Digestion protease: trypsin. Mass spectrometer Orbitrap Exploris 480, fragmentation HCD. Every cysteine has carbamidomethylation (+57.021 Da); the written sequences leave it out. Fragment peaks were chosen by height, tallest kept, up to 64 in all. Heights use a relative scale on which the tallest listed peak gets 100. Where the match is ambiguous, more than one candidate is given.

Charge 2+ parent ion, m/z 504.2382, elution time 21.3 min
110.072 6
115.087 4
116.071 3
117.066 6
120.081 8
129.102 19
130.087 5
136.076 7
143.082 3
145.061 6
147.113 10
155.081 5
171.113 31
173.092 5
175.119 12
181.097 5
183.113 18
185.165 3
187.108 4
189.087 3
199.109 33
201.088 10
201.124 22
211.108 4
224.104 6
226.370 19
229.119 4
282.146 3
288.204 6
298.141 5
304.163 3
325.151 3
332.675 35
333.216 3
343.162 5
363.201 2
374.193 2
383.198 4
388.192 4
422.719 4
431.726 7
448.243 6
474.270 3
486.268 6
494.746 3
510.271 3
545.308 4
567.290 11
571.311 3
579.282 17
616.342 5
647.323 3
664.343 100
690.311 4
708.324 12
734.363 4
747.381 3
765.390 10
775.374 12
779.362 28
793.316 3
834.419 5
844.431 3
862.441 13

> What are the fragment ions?
129.102 is y(1)-H2O, 130.087 is y(1)-NH3, 147.113 is y(1), 201.124 is a(2), 211.108 is b(2)-H2O, 229.119 is b(2), 282.146 is b(3)-H2O, 333.216 is y(3), 448.243 is y(4), 579.282 is y(5), 690.311 is y(6)-H2O, 708.324 is y(6), 779.362 is y(7)

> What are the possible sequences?
  EVAEMDSVK - 99%
Likely co-fragmented peptide: SSSMAAGLER [z=2] - 175.119 is y(1), 304.163 is y(2), 474.270 is y(4), 545.308 is y(5), 616.342 is y(6), 747.381 is y(7), 834.419 is y(8)